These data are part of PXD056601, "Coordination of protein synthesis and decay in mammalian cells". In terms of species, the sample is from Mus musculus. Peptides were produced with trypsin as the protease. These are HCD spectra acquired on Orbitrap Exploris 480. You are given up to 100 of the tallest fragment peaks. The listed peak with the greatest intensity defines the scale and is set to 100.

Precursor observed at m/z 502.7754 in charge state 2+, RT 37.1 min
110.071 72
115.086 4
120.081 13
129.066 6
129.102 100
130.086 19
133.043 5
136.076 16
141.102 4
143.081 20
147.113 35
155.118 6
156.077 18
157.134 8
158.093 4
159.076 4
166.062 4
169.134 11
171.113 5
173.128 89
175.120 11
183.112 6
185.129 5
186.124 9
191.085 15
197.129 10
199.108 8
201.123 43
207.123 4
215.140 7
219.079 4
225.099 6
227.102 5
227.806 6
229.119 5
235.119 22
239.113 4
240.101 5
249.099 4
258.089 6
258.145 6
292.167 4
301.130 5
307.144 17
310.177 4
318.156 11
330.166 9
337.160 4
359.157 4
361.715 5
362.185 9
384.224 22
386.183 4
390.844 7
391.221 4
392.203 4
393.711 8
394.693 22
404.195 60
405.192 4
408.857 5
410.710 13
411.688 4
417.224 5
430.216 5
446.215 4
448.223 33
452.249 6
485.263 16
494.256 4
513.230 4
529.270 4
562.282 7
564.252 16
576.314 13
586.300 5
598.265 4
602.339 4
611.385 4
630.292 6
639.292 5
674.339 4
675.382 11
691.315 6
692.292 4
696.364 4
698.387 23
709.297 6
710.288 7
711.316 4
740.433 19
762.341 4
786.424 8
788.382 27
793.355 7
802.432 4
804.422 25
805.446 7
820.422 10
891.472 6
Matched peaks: 147.113 -> y1, 448.223 -> y4, 576.314 -> y5, 675.382 -> y6, 804.422 -> y7, 452.249 -> y8²⁺, 201.123 -> b2, 330.166 -> b3, 129.102 -> y1-H2O, 130.086 -> y1-NH3, 384.224 -> y4-CH4SO, 611.385 -> y6-CH4SO, 740.433 -> y7-CH4SO, 786.424 -> y7-H2O, 393.711 -> y7-H2O²⁺, 183.112 -> b2-H2O, 173.128 -> a2, 494.256 -> parent-NH3²⁺
Best candidate: TVEVKPGM(+15.99)K (confidence 0.98)
Molecular formula: C43H77N11O14S; Mass error: -1.0 ppm; Backbone bonds with an ion: 6 of 8; Observed mass: 1003.536 Da; Residues the ladder does not order: P6-M8